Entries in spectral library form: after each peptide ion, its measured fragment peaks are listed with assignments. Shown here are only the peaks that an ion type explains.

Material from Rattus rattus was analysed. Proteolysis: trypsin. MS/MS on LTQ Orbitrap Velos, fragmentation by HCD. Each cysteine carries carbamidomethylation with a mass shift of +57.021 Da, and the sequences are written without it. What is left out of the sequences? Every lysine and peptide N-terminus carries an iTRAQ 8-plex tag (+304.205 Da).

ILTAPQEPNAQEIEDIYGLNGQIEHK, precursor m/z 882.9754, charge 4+
    102.055[8] [imm. E]
    136.076[12] [imm. Y]
    186.088[7] [internal-NA]
    212.103[50] [internal-PN]
    215.139[7] [internal-LT]
    226.119[36] [internal-PQ]
    243.132[7] [internal-EI]
    245.076[12] [internal-ED]
    258.108[16] [internal-QE]
    283.140[30] [internal-PNA]
    294.690[7] [y2²⁺]
    305.209[18] [intact tag]
    329.144[7] [internal-AQE]
    355.161[34] [internal-PQE]
    358.161[22] [internal-IED]
    390.297[12] [a1]
    411.199[21] [internal-PNAQ]
    418.293[75] [b1]
    451.315[42] [y1]
    531.376[45] [b2]
    540.241[18] [internal-PNAQE]
    565.319[10] [y7²⁺]
    588.373[34] [y2]
    614.415[32] [b3-H2O]
    632.424[42] [b3]
    637.294[8] [internal-PQEPNA]
    650.367[13] [y9²⁺]
    650.866[14] [y9²⁺+i]
    675.463[9] [a4]
    685.451[40] [b4-H2O]
    699.413[6] [y3-H2O]
    703.461[100] [b4]
    717.416[21] [y3]
    731.897[21] [y10²⁺]
    830.500[15] [y4]
    928.577[16] [b6]
    1015.576[14] [y6]
    1057.614[52] [b7]
    1129.629[15] [y7]
    1236.645[11] [y19²⁺]
    1299.732[11] [y9]
Reliability: firm

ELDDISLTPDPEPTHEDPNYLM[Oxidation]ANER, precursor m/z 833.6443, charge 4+
    110.071[5] [imm. H]
    136.076[7] [imm. Y]
    173.128[6] [internal-IS-CO]
    175.119[7] [y1]
    185.092[11] [internal-PD-CO]
    199.108[8] [internal-TP]
    201.123[10] [internal-IS]
    213.087[22] [internal-PD]
    215.139[7] [internal-LT]
    227.102[11] [internal-PE]
    302.171[10] [internal-SLT]
    434.252[25] [b1]
    439.181[6] [internal-PDPE]
    547.335[12] [b2]
    562.265[11] [y9²⁺]
    572.277[8] [y5-CH4SO]
    580.237[17] [internal-PTHED]
    636.276[14] [y5]
    662.362[20] [b3]
    685.365[6] [y6-CH4SO]
    691.307[5] [internal-PEPTHE]
    749.360[10] [y6]
    752.828[7] [y12²⁺]
    753.328[8] [y12²⁺+i]
    777.390[100] [b4]
    819.878[15] [y14-CH4SO²⁺]
    820.380[17] [y14-CH4SO²⁺+i]
    829.391[11] [p-NH3⁴⁺]
    829.641[8] [p-NH3⁴⁺+i]
    851.877[35] [y14²⁺]
    890.473[39] [b5]
    912.423[6] [y7]
    932.926[28] [y16-CH4SO²⁺]
    956.414[8] [y16-NH3²⁺]
    959.495[73] [b6-H2O]
    964.924[72] [y16²⁺]
    965.425[96] [y16²⁺+i]
    977.504[43] [b6]
    1038.965[14] [y18-CH4SO²⁺]
    1039.467[19] [y18-CH4SO²⁺+i]
    1059.522[22] [y9-CH4SO]
    1070.962[33] [y18²⁺]
    1071.466[51] [y18²⁺+i]
    1090.599[14] [b7]
    1121.488[6] [y19²⁺]
    1121.992[9] [y19²⁺+i]
    1123.520[34] [y9]
    1173.628[7] [b8-H2O]
    1191.639[9] [b8]
Reliability: firm